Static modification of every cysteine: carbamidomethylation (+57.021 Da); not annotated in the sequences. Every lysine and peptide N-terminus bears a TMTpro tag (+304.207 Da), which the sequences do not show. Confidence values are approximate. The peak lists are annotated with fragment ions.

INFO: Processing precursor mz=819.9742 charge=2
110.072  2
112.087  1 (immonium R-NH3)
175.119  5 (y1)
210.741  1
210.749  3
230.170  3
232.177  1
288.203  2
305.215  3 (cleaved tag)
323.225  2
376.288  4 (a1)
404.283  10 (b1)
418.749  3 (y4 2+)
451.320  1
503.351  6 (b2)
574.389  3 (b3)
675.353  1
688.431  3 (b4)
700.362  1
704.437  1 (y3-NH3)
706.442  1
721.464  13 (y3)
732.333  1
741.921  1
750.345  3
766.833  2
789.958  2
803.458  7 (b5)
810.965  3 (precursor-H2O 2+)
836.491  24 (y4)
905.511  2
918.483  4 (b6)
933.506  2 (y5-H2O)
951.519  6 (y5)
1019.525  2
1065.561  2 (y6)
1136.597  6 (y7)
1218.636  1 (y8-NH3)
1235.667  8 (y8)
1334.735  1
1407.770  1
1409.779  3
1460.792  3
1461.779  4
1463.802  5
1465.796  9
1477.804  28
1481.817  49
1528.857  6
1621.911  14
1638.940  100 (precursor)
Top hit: VVANN(+0.98)DKNR
Match probability: 99%
Theoretical neutral mass: 1637.9346 Da
Precursor mass error: -0.5 ppm
Backbone bonds with an ion: 7 of 8
Protein match: Filamin-C (FLNC, A0A9F5IMK9)
Location: 329-337
Taxon: Python bivittatus
Precursor neutral mass: 1637.934 Da
Order not shown by the fragments: K7-N8

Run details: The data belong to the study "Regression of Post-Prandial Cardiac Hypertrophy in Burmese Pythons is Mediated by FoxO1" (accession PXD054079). The sample is from Python bivittatus. Sample conditions: material: heart ventricle tissue; mixed: pooled feeding timepoints (TMT multiplex). Digestion of the proteins employed trypsin. Instrument | Q Exactive HF-X. Processing: isotope clusters collapsed and converted to charge 1; other peaks left as measured.